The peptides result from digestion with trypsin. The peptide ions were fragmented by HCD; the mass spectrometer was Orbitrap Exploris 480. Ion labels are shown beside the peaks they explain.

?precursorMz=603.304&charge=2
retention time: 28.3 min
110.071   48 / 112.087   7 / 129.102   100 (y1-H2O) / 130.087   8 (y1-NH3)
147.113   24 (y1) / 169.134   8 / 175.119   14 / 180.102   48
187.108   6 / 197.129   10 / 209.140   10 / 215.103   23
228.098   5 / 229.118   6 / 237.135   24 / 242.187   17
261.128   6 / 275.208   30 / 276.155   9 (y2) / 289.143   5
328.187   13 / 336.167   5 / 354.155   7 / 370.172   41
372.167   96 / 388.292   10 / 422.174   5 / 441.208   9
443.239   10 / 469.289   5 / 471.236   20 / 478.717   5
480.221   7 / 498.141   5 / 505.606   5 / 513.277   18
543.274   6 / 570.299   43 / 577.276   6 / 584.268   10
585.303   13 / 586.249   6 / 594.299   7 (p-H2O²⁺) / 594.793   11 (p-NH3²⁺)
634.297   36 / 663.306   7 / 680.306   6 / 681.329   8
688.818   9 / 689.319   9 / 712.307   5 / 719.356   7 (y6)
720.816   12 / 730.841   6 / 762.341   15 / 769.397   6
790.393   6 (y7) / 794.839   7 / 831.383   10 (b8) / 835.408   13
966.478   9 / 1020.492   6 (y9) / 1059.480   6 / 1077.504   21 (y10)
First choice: KGETAEQSVEK, probability 90%
Modifications: none
Chemical formula: C49H84N14O21
Theoretical neutral mass: 1204.5935 Da
Cleavages seen: 7 of 10
Order not fixed by the main ion series: E3-T4, E6-S8